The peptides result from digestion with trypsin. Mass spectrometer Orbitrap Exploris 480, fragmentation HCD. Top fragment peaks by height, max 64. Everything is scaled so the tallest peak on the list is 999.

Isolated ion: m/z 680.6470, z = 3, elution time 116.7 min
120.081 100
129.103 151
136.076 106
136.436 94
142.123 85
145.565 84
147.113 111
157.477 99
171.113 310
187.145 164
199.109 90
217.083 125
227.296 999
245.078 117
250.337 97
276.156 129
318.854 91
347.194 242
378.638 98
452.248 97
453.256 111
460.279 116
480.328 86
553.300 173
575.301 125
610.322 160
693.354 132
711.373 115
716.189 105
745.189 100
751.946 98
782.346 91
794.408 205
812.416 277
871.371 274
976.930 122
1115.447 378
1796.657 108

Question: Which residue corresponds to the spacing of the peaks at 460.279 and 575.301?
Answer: The residue matching the gap of 115.022 is aspartate (D), residue mass 115.027.

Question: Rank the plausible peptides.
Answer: TPPSGIGTTLDEC[+45.9877]FDIAEK [strong]

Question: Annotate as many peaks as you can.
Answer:
y1: 147.113
y2: 276.156
y3: 347.194
y4: 460.279
y5: 575.301
y7: 871.371
y9: 1115.447
b2: 199.109
b6: 553.300
b7: 610.322
b8: 711.373
b9: 812.416
y1-H2O: 129.103
b8-H2O: 693.354
b9-H2O: 794.408
a2: 171.113
internal DE-CO: 217.083
internal DE: 245.078
internal PPSGI: 452.248
imm. F: 120.081

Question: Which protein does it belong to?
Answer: Carbamoyl phosphate synthase arginine-specific large chain, chloroplastic (CARB, Q42601), residues 234 to 252 (not unique: other genes encoding it, 2).

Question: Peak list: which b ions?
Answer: b2, b6, b7, b8 and b9.